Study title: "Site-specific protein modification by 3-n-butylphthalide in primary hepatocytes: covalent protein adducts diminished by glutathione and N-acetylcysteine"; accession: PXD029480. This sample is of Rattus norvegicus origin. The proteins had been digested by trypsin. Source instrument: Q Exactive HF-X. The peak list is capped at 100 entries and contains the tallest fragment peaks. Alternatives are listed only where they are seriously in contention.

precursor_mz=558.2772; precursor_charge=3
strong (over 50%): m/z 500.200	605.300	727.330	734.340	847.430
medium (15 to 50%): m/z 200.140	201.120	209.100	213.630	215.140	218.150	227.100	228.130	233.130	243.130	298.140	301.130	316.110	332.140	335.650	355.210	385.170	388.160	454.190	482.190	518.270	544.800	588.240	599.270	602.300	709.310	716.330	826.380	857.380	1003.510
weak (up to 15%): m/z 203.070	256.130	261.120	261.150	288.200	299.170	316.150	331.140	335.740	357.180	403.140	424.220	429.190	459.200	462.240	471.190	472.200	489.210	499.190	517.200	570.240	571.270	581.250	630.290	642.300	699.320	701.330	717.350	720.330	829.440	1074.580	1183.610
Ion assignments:
- y2-H2O, 200.14
- y2-NH3, 201.12
- y2, 218.15
- a3, 228.13
- b3, 256.13
- internal-YH, 301.13
- y3, 355.21
- b4, 385.17
- internal-SYH, 388.16
- y7^2, 424.22
- internal-SYHA, 459.20
- a5, 472.20
- b5-H2O, 482.19
- b5, 500.20
- internal-ESYH, 517.20
- y4, 518.27
- a6, 571.27
- b6-H2O, 581.25
- b6, 599.27
- y5, 605.30
- b8-H2O, 709.31
- y6-H2O, 716.33
- b8, 727.33
- y6, 734.34
- b9, 826.38
- y7, 847.43
- y9, 1003.51
What it could be:
  PSAEDVAGVLESYHAK | 99%
Modifications: none
Calculated monoisotopic mass: 1671.8104 Da
Mass error: -0.4 ppm
Protein match: 3-hydroxyisobutyryl-CoA hydrolase, mitochondrial (Hibch, Q5XIE6)
Species: Rattus norvegicus
Order taken from the database: P1-A3, A15-K16